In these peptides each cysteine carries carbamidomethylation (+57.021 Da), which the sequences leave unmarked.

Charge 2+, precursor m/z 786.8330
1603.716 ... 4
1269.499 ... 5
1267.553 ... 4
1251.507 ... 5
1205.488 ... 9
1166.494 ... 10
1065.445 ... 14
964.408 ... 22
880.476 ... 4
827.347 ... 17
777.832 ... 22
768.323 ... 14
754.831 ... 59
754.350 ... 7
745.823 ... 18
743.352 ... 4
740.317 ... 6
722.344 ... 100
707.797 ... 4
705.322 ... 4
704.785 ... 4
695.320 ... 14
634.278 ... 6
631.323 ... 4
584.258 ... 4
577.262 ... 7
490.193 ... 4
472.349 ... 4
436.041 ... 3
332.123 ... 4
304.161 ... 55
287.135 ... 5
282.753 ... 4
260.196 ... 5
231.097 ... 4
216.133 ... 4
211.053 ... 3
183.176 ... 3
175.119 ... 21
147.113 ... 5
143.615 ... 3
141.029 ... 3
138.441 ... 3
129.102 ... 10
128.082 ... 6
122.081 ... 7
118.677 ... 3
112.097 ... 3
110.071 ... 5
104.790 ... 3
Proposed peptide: GTM(+15.99)TTTHSYTGDQ(+0.98)R (99%)
PTMs: oxidation on M3 and deamidation on Q13
Molecular formula: C62H97N19O27S
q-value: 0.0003
Observed mass: 1571.651 Da
Fragment ions: 754.83 is precursor-CH4SO++; 304.16 is y2+; 777.83 is precursor-H2O++; 964.41 is y8+; 175.12 is y1+; 827.35 is y7+; 1065.45 is y9+; 1166.49 is y10+; 577.26 is y5+; 634.28 is y11++; 740.32 is y6+; 1269.50 is b12+; 287.14 is y2-NH3+; 110.07 is H immonium; 490.19 is b5-H2O+; 1267.55 is y11+; 707.80 is y12++

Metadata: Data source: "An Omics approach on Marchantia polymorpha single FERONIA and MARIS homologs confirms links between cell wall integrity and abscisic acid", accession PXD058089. The sample analysed here came from Marchantia polymorpha. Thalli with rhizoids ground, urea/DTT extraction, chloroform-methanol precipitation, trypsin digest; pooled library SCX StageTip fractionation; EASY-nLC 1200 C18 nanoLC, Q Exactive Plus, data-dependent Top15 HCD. Sample conditions: run type: fraction series; material: thallus with rhizoids; pooled conditions: Tak-1, Tak-2, Mpfer-1, Mpmri-1; extract: strong cation exchange fractionation; fraction: SCX fraction 6. Proteolysis: trypsin. Spectra were recorded on Q Exactive Plus using HCD fragmentation.